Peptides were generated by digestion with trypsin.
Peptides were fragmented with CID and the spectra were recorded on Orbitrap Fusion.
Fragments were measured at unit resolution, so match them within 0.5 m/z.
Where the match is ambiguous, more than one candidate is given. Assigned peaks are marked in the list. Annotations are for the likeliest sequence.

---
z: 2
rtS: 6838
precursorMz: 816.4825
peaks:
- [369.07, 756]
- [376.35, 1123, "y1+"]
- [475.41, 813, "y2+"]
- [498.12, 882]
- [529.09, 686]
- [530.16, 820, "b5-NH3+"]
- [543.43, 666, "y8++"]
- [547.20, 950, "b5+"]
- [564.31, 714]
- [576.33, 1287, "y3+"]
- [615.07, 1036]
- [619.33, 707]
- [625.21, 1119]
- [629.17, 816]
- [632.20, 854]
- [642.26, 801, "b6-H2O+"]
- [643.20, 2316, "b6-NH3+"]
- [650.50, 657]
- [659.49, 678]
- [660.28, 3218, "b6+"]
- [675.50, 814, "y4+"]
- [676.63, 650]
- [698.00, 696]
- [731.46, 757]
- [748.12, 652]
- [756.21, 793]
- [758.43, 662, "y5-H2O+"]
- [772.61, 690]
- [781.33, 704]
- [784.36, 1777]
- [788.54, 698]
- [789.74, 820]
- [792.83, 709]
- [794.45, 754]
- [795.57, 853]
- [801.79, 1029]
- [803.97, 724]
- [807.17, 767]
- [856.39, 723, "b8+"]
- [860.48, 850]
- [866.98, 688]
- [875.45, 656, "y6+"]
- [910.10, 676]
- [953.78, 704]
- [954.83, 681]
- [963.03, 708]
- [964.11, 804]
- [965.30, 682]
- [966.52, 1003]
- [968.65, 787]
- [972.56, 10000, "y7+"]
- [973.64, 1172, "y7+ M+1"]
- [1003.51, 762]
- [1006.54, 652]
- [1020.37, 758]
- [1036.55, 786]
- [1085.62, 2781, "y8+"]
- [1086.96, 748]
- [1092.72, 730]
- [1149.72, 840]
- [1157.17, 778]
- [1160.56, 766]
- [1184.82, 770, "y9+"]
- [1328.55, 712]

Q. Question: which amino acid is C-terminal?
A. Lysine, i.e. K.

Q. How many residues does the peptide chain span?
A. 13 residues.

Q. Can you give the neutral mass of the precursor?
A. Subtract 1.00728 from the m/z and multiply the result by 2: 1630.950 Da.

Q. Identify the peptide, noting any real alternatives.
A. FGNEVIPVTVTVK[TMT6plex]
Probability correct: 99%
Close rivals: none found